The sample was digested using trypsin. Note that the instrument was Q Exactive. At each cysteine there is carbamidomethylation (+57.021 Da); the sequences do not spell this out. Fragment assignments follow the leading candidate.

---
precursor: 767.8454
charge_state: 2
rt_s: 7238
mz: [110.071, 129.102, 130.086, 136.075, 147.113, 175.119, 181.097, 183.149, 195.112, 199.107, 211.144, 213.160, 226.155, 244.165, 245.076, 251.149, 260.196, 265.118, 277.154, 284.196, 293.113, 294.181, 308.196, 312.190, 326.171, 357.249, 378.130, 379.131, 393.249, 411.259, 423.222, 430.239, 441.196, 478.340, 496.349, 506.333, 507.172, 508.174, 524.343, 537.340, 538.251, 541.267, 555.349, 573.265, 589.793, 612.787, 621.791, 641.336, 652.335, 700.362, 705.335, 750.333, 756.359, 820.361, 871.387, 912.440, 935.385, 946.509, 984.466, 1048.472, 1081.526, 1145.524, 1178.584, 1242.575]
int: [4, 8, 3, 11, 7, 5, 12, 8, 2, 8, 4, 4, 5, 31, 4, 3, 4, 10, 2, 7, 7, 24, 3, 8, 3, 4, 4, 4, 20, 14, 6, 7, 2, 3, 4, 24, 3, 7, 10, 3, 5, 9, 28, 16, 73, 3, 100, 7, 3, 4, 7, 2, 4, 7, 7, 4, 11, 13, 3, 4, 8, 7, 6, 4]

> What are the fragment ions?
[(175.119, "y1"), (430.239, "y4"), (705.335, "y7"), (820.361, "y8"), (935.385, "y9"), (1048.472, "y10"), (1145.524, "y11"), (573.265, "y11^2"), (1242.575, "y12"), (621.791, "y12^2"), (293.113, "b2"), (641.336, "y7-CH4SO"), (756.359, "y8-CH4SO"), (871.387, "y9-CH4SO"), (984.466, "y10-CH4SO"), (1081.526, "y11-CH4SO"), (541.267, "y11-CH4SO^2"), (1178.584, "y12-CH4SO"), (589.793, "y12-CH4SO^2"), (612.787, "y12-H2O^2"), (265.118, "a2"), (308.196, "int(PPI)"), (326.171, "int(PID)"), (423.222, "int(PPID)"), (441.196, "int(PIDD)"), (538.251, "int(PPIDD)"), (136.075, "immonium Y")]

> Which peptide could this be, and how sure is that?
  YEPPIDDGAM[Oxidation]PSAR [very strong]

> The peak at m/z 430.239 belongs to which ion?
At m/z 430.239: y4, corresponding to the last 4 residues (PSAR), charge 1+.

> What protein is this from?
F-actin-capping protein subunit beta (capzb, A0A8M3AUB3), residues 79 to 92.

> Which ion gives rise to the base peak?
m/z 621.791 is y12^2: the last 12 residues (PPIDDGAMPSAR), charge 2+.